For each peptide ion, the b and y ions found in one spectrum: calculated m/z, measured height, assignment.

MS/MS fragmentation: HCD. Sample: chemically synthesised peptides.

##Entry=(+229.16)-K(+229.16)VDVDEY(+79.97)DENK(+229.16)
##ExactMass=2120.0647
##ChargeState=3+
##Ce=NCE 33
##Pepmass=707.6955
294.218;0.060 b1++
343.752;0.070 b2++
376.276;0.560 y1
401.265;1.000 b3++
450.800;0.180 b4++
490.319;0.150 y2
508.313;0.930 b5++
572.834;0.300 b6++
619.361;0.230 y3
694.349;0.190 b7++
734.388;0.140 y4
751.863;0.280 b8++
801.523;0.080 b3
816.384;0.200 b9++
873.405;0.070 b10++
977.418;0.110 y5
1106.460;0.120 y6
1221.487;0.110 y7
1320.556;0.140 y8

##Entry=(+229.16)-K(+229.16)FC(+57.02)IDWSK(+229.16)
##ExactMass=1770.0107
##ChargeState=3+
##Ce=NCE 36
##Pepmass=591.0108
294.218;0.070 b1++
367.752;0.070 b2++
376.276;0.190 y1
447.767;0.320 b3++
463.308;0.260 y2
504.309;0.090 b4++
561.823;1.000 b5++
587.428;0.040 b1
649.387;0.490 y3
654.862;0.070 b6++
698.378;0.060 b7++
734.497;0.010 b2
764.414;0.240 y4
877.498;0.080 y5
894.527;0.020 b3
1007.611;0.030 b4
1037.529;0.050 y6
1122.638;0.120 b5
1184.597;0.070 y7
1308.718;0.010 b6

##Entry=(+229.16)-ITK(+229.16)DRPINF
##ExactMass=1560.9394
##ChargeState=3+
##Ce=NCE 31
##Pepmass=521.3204
166.086;0.260 y1
280.129;0.200 y2
343.254;0.140 b1
401.284;0.220 b3++
444.302;0.040 b2
458.797;1.000 b4++
490.266;0.100 y4
536.848;0.340 b5++
559.830;0.060 y7++
610.353;0.380 y8++
641.916;0.060 b7++
646.367;0.500 y5
698.937;0.120 b8++

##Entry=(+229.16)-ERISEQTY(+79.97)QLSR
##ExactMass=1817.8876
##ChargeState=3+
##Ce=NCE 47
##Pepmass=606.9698
175.119;1.000 y1
258.161;0.320 b2++
262.151;0.520 y2
358.219;0.160 b4++
359.213;0.290 b1
375.235;0.390 y3
422.740;0.210 b5++
486.769;0.290 b6++
503.294;0.190 y4
537.293;0.260 b7++
658.808;0.110 b8++
746.323;0.120 y5
844.473;0.090 b5
847.371;0.120 y6
1073.579;0.050 b7